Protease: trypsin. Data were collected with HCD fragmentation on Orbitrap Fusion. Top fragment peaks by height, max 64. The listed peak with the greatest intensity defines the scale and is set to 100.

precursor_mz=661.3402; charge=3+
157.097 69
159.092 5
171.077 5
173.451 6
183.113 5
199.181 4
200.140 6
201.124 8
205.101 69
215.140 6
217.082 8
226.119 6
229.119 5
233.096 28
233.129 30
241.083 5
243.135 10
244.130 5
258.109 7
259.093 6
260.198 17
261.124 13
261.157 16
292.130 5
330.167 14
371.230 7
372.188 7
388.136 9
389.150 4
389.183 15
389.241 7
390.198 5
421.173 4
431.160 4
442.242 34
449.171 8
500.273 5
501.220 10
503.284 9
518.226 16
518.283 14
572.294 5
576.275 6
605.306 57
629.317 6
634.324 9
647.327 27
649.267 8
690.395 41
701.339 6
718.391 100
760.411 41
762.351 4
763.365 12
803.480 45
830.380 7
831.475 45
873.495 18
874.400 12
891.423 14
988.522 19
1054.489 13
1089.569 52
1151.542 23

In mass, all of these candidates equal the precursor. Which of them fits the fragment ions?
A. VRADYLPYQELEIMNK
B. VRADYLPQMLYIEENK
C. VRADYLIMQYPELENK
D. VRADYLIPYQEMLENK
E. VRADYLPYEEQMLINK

The answer is D. Matched b and y ions per candidate: 5 for A, 5 for B, 9 for C, 13 for D and 4 for E.

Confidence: high
Fragment assignments:
y2-NH3 244.130
y2 261.157
y3-H2O 372.188
int(QEM) 389.150
int(PYQ) 389.183
y3 390.198
int(YQE) 421.173
b4 442.242
y4 503.284
int(PYQE) 518.226
y9++ 576.275
b5 605.306
y5 634.324
int(PYQEM) 649.267
a6 690.395
b6 718.391
int(PYQEML) 762.351
y6 763.365
a7 803.480
b7 831.475
y7-NH3 874.400
y7 891.423
y8 1054.489
y9 1151.542